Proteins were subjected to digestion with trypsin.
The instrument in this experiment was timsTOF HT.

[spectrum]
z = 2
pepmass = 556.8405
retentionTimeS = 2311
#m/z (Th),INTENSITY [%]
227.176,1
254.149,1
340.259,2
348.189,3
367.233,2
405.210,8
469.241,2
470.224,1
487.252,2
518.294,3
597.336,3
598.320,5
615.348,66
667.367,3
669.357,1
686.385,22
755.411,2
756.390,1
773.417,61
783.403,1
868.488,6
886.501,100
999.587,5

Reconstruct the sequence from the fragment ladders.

Since the precursor at m/z 556.8405 has charge 2+, its neutral mass is 1111.666 Da.

From the C-terminus, the y series, with water plus one proton (19.018) as its origin:
y 348.189: +329.171 = a gap that this step does not resolve
y 405.210: +57.021 = G
y 518.294: +113.084 = L/I
y 615.348: +97.054 = P
y 686.385: +71.037 = A
y 773.417: +87.032 = S
y 886.501: +113.084 = L/I
y 999.587: +113.086 = L/I
How far from the last y ion to MH+? 113.09 = L/I

Start at 1.007 (a proton) and follow the b series from the N-terminus:
b2 227.176: +226.169 = tentatively L/I + L/I
b3 340.259: +113.083 = L/I

Sequence with mass gaps: LLLSAPLG[gap 329.171]. Any L could be I.

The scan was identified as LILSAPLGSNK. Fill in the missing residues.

Gap 329.171 -> SNK (329.170)
Calculated mass 1111.660 Da; observed 1111.666 Da.

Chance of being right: 99%
Fragment annotation:
- 348.19: y3
- 405.21: y4
- 518.29: y5
- 615.35: y6
- 686.39: y7
- 773.42: y8
- 886.50: y9
- 999.59: y10
- 227.18: b2
- 340.26: b3
- 597.34: y6-H2O
- 598.32: y6-NH3
- 669.36: y7-NH3
- 755.41: y8-H2O
- 756.39: y8-NH3
- 868.49: y9-H2O
- 469.24: internal-PLGSN